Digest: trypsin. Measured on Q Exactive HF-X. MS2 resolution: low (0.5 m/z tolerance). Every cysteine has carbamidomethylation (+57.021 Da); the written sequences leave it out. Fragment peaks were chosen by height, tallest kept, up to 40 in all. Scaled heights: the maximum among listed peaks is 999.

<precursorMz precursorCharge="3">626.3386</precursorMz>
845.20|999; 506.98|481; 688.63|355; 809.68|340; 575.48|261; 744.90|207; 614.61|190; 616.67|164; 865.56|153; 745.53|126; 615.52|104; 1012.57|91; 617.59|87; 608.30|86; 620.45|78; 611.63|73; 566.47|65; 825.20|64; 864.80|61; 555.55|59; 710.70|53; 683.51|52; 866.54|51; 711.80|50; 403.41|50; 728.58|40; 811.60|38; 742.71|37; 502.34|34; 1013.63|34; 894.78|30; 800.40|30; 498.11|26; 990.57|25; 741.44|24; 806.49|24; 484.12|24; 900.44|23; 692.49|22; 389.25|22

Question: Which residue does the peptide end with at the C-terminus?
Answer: Alanine [A].

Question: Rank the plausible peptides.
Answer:
1) STAELLLHPSSLPKPESA [99%]

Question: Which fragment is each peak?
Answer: 403.41 is y(4) | 741.44 is y(7) | 1012.57 is y(10) | 506.98 is y(10)(2+) | 575.48 is y(11)(2+) | 688.63 is y(13)(2+) | 744.90 is y(14)(2+) | 809.68 is y(15)(2+) | 845.20 is y(16)(2+) | 389.25 is b(4) | 502.34 is b(5) | 728.58 is b(7) | 865.56 is b(8) | 894.78 is b(17)(2+) | 811.60 is y(8)-17 | 616.67 is b(12)-18(2+) | 866.54 is b(8) M+1 | 1013.63 is y(10) M+1

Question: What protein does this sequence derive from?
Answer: ATP-dependent Clp protease ATP-binding subunit ClpX (clpX, B1XN45, Picosynechococcus sp.), residues 426 to 443 (other genes whose proteins hold it: 1).

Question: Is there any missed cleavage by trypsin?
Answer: It has none.